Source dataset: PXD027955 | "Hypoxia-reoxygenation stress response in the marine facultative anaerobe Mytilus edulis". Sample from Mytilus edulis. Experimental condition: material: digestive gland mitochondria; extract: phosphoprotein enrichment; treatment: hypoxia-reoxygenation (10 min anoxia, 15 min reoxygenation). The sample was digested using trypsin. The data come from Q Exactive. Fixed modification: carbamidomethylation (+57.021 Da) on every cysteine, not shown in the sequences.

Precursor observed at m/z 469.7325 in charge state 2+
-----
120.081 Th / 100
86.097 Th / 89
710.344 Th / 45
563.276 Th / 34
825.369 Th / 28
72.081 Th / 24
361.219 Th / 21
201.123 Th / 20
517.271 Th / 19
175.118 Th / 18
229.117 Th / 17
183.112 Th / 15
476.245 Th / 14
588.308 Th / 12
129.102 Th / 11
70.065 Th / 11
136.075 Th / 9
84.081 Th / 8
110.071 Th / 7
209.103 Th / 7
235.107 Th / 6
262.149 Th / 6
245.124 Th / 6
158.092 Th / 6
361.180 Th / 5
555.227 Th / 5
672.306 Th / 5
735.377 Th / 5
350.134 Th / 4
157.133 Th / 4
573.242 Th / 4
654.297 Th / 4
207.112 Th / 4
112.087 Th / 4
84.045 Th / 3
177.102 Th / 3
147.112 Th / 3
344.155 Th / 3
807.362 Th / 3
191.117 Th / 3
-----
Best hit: LDFSDVSR
Conf.: 0.99
Modified residues: none; Molecular formula: C40H63N11O15; Calculated monoisotopic mass: 937.4505 Da; Matched intensity: 75%; Bond coverage: 7 of 7; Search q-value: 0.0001; Protein's organism: Mytilus edulis; Neutral mass: 937.450 Da; Order taken from the database: none
Assignments:
72.08: Imm-V
86.10: Imm-L/I
112.09: Imm-R-NH3
120.08: Imm-F
158.09: y_1-NH3
175.12: y_1
201.12: a_2
207.11: int. FS-CO
229.12: b_2
235.11: int. FS
245.12: y_2-NH3
262.15: y_2
350.13: int. DFS
361.22: y_3
476.25: y_4
563.28: y_5
710.34: y_6
807.36: y_7-H2O
825.37: y_7